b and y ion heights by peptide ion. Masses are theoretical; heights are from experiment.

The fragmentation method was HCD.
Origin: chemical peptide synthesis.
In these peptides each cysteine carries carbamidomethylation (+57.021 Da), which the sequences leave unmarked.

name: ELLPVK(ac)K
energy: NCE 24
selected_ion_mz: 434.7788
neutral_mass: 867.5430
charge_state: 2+
productMz: [147.11, 243.13, 257.17, 313.72, 317.22, 356.22, 416.29, 513.34, 626.42]
h: [2, 22, 32, 10, 9, 2, 5, 100, 21]
annotation: ["y1", "b2", "y4²⁺", "y5²⁺", "y2", "b3", "y3", "y4", "y5"]

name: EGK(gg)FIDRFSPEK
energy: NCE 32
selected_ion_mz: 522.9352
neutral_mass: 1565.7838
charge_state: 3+
productMz: [147.11, 187.07, 276.16, 373.21, 382.21, 429.21, 439.72, 460.24, 496.26, 554.28, 569.80, 576.28, 597.80, 607.31, 689.36, 690.87, 719.38, 763.41, 878.44, 991.52, 1138.59]
h: [53, 2, 4, 29, 18, 8, 28, 8, 48, 1, 100, 1, 1, 5, 2, 11, 11, 5, 7, 5, 5]
annotation: ["y1", "b2", "y2", "y3", "y6²⁺", "b3", "y7²⁺", "y4", "y8²⁺", "b8²⁺", "y9²⁺", "b4", "b9²⁺", "y5", "b5", "y10²⁺", "y11²⁺", "y6", "y7", "y8", "y9"]

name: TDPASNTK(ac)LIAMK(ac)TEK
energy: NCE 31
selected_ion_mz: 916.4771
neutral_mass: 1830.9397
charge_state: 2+
productMz: [147.11, 217.08, 276.16, 314.13, 377.20, 385.17, 472.20, 547.31, 623.86, 678.35, 687.29, 749.39, 808.44, 857.40, 862.47, 970.48, 975.55, 1083.57, 1145.66, 1154.61, 1246.71, 1360.75, 1447.78, 1518.82, 1615.87]
h: [7, 11, 8, 11, 30, 11, 10, 36, 2, 44, 5, 100, 95, 9, 70, 6, 77, 2, 52, 2, 38, 31, 45, 13, 6]
annotation: ["y1", "b2", "y2", "b3", "y3", "b4", "b5", "y4", "y10²⁺", "y5", "b7", "y6", "y14²⁺", "b8", "y7", "b9", "y8", "b10", "y9", "b11", "y10", "y11", "y12", "y13", "y14"]

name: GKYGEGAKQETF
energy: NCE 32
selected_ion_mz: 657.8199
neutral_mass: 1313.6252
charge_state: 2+
productMz: [166.09, 186.12, 267.13, 332.16, 349.19, 396.18, 406.21, 524.24, 524.76, 535.25, 565.26, 575.28, 592.27, 629.31, 652.33, 663.31, 723.37, 780.39, 791.40, 909.43, 919.46, 966.45, 1048.51, 1129.52, 1149.55]
h: [29, 100, 36, 5, 44, 2, 10, 6, 12, 17, 2, 25, 3, 7, 22, 16, 7, 28, 16, 8, 11, 44, 22, 50, 4]
annotation: ["y1", "b2", "y2", "b7²⁺", "b3", "y3", "b4", "y4", "b10²⁺", "b5", "y10²⁺", "b11²⁺", "b6", "y11²⁺", "y5", "b7", "y6", "y7", "b8", "y8", "b9", "y9", "b10", "y10", "b11"]

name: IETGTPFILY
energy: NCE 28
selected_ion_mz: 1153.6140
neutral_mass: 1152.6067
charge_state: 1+
productMz: [243.13, 295.17, 344.18, 401.20, 408.25, 502.25, 555.32, 652.37, 746.37, 753.42, 810.44, 859.46, 911.49, 972.54]
h: [6, 3, 3, 2, 5, 19, 2, 100, 29, 5, 2, 46, 5, 19]
annotation: ["b2", "y2", "b3", "b4", "y3", "b5", "y4", "y5", "b7", "y6", "y7", "b8", "y8", "b9"]

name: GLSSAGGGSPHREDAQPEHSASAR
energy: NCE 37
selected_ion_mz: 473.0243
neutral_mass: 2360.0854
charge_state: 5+
productMz: [171.11, 175.12, 246.16, 258.14, 314.66, 333.19, 379.18, 390.18, 404.23, 427.71, 454.71, 485.23, 491.26, 491.74, 503.23, 527.26, 530.92, 563.27, 592.28, 611.29, 624.29, 628.32, 630.29, 649.29, 672.98, 727.34, 757.36, 795.87, 844.40, 854.41, 887.91, 908.42, 944.94, 973.45, 982.47, 1052.48, 1053.51, 1297.58]
h: [43, 21, 4, 5, 50, 10, 5, 2, 29, 54, 1, 3, 100, 9, 2, 6, 5, 18, 5, 10, 1, 73, 9, 21, 3, 3, 20, 5, 16, 83, 2, 2, 2, 3, 3, 1, 4, 1]
annotation: ["b2", "y1", "y2", "b3", "y6²⁺", "y3", "y7²⁺", "y11³⁺", "y4", "y8²⁺", "b11²⁺", "y13³⁺", "y5", "y9²⁺", "b16³⁺", "y10²⁺", "y14³⁺", "y15³⁺", "y16³⁺", "y17³⁺", "b19³⁺", "y6", "y18³⁺", "y12²⁺", "y20³⁺", "y13²⁺", "y7", "y14²⁺", "y15²⁺", "y8", "y16²⁺", "b11", "y18²⁺", "y19²⁺", "y9", "y21²⁺", "y10", "y12"]

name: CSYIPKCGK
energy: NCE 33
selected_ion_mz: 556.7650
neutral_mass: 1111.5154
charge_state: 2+
productMz: [147.11, 204.13, 248.07, 295.16, 364.16, 411.13, 433.23, 476.75, 492.26, 524.22, 589.31, 702.40, 865.46, 952.49, 966.42]
h: [5, 3, 20, 2, 21, 37, 2, 2, 6, 3, 100, 16, 15, 5, 1]
annotation: ["y1", "y2", "b2", "y5²⁺", "y3", "b3", "y7²⁺", "y8²⁺", "y4", "b4", "y5", "y6", "y7", "y8", "b8"]

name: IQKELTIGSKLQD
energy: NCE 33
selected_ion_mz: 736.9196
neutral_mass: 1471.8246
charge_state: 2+
productMz: [242.15, 262.10, 370.24, 375.19, 499.29, 503.28, 549.83, 590.31, 612.37, 616.35, 647.34, 680.38, 760.42, 826.50, 861.47, 970.56, 974.55, 1098.65, 1103.59, 1211.74, 1231.69]
h: [100, 27, 18, 9, 51, 22, 9, 12, 20, 54, 69, 11, 42, 19, 47, 19, 42, 20, 24, 8, 47]
annotation: ["b2", "y2", "b3", "y3", "b4", "y4", "b10²⁺", "y5", "b5", "y11²⁺", "y6", "y12²⁺", "y7", "b7", "y8", "b9", "y9", "b10", "y10", "b11", "y11"]

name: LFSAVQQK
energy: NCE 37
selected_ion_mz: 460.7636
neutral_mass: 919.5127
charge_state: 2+
productMz: [147.11, 261.16, 275.17, 348.19, 403.23, 502.30, 573.34, 660.37, 807.44]
h: [21, 36, 67, 5, 38, 36, 27, 100, 21]
annotation: ["y1", "b2", "y2", "b3", "y3", "y4", "y5", "y6", "y7"]

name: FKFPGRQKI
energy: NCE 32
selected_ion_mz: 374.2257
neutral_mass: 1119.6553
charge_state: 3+
productMz: [132.10, 260.20, 276.17, 349.72, 367.21, 423.25, 487.30, 601.38, 698.43, 733.41, 845.50]
h: [5, 2, 15, 89, 2, 25, 3, 29, 100, 5, 12]
annotation: ["y1", "y2", "b2", "y6²⁺", "b6²⁺", "y7²⁺", "y8²⁺", "y5", "y6", "b6", "y7"]

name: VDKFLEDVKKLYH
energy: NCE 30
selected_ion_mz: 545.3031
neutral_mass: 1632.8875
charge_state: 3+
productMz: [156.08, 215.10, 280.66, 319.14, 343.20, 344.71, 394.24, 424.21, 432.22, 451.76, 490.27, 516.28, 560.32, 572.82, 601.84, 603.35, 646.36, 658.38, 688.41, 710.40, 732.39, 739.92, 767.92, 787.48, 847.42, 902.51, 946.49, 1031.55, 1144.64, 1291.70]
h: [89, 23, 2, 18, 12, 17, 100, 3, 11, 11, 13, 13, 31, 31, 2, 6, 69, 4, 14, 38, 5, 7, 39, 4, 18, 5, 2, 5, 3, 1]
annotation: ["y1", "b2", "y4²⁺", "y2", "b3", "y5²⁺", "y6²⁺", "b7²⁺", "y3", "y7²⁺", "b4", "y8²⁺", "y4", "y9²⁺", "b10²⁺", "b5", "y10²⁺", "b11²⁺", "y5", "y11²⁺", "b6", "b12²⁺", "y12²⁺", "y6", "b7", "y7", "b8", "y8", "y9", "y10"]

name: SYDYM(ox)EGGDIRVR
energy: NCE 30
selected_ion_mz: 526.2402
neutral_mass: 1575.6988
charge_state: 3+
productMz: [175.12, 251.10, 272.19, 274.19, 358.21, 366.13, 386.72, 451.25, 524.76, 543.37, 606.30, 663.81, 745.34]
h: [7, 23, 22, 1, 1, 12, 12, 13, 20, 11, 41, 100, 5]
annotation: ["y1", "b2", "y4²⁺", "y2", "y6²⁺", "b3", "y7²⁺", "y8²⁺", "y9²⁺", "y4", "y10²⁺", "y11²⁺", "y12²⁺"]

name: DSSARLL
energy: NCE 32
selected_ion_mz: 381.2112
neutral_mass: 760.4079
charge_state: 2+
productMz: [132.10, 203.07, 245.19, 280.18, 401.29, 472.32, 517.24, 559.36, 646.39]
h: [7, 9, 4, 1, 16, 50, 5, 100, 10]
annotation: ["y1", "b2", "y2", "y5²⁺", "y3", "y4", "b5", "y5", "y6"]